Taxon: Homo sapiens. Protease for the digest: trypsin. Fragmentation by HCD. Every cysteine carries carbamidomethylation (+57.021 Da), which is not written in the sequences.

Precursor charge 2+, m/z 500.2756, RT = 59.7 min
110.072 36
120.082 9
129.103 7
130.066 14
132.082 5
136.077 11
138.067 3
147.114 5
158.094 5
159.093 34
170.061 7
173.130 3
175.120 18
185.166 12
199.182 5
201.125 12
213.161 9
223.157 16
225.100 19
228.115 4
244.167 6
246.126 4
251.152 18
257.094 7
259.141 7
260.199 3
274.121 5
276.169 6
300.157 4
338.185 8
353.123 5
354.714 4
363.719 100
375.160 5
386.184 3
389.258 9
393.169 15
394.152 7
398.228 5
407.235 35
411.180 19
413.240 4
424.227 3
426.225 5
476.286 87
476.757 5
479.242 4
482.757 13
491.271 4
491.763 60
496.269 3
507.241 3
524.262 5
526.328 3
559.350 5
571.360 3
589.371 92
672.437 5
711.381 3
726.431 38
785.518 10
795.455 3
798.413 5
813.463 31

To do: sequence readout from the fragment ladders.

The precursor sits at m/z 500.2756 with charge 2+, so the neutral mass is 998.537 Da.

y ions: C-terminus first, starting mass water plus a proton (19.018):
y1 175.120: +156.102 = R
y2 276.169: +101.049 = T
y3 389.258: +113.089 = L/I
y4 476.286: +87.028 = S
y5 589.371: +113.085 = L/I
y6 726.431: +137.060 = H
y7 813.463: +87.032 = S
Mass difference, last y ion to MH+: 186.08 = W

b ladder, read from the N-terminal end, beginning with a proton (1.007):
b2 274.121: +273.114 = a mass that would fit C(+57.02) + L/I, or S + W
b3 411.180: +137.059 = H
b4 524.262: +113.082 = L/I

The peptide that matches is WSHLSLTR, with a calculated mass of 998.530 Da. Caveat: nothing in these steps tells L from I.

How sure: high
Matched peaks:
y6^2: 363.719
y5: 589.371
y4: 476.286
p-NH3^2: 491.763
y6: 726.431
Imm-H: 110.072
y7^2: 407.235
Imm-W: 159.093
y7: 813.463
internal SH: 225.100
b3: 411.180
internal HL: 251.152
y1: 175.120
internal HL-CO: 223.157
b3-H2O: 393.169
internal LS: 201.125
y3: 389.258
internal SHL: 338.185
y2-NH3: 259.141
y2: 276.169
y1-NH3: 158.094
y7-H2O^2: 398.228
b2: 274.121
b4: 524.262
y6-H2O^2: 354.714
a2: 246.126
p-H2O^2: 491.271
y7-H2O: 795.455
internal LS-CO: 173.130
a4: 496.269
y5-H2O: 571.360